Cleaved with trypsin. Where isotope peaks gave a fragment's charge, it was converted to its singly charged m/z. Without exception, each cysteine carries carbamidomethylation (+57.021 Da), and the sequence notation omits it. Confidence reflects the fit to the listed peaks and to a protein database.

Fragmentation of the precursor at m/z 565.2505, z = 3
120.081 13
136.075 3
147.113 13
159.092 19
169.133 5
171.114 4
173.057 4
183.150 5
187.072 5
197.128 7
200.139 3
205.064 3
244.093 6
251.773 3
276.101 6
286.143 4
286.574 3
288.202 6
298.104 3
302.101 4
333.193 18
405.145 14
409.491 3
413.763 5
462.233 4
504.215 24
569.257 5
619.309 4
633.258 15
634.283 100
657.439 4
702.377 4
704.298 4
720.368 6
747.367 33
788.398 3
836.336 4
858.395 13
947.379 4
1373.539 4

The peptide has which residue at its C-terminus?
Lysine, symbol K.

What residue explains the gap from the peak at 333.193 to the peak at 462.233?
Observed 129.040, residue mass 129.043, matched to glutamate (E).

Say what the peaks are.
[(147.11, "y1"), (333.19, "y2"), (462.23, "y3"), (634.28, "y5"), (747.37, "y6"), (205.06, "b2"), (276.10, "b3"), (405.15, "b4"), (504.22, "b5"), (633.26, "b6"), (704.30, "b7"), (947.38, "b9"), (858.40, "y7-NH3"), (569.26, "b6-CH4SO"), (171.11, "internal LG"), (173.06, "internal GD"), (187.07, "internal AD"), (244.09, "internal DQ"), (159.09, "imm. W")]

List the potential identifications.
1. M[+15.9949]GAEVEADQLGDEWK, 99%

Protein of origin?
Small ribosomal subunit protein eS6 (RpS6, Q95V32, Spodoptera frugiperda), residues 32 to 46 (other genes whose proteins hold it: 2).

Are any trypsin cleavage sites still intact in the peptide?
None.

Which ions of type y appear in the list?
y1, y2, y3, y5 and y6.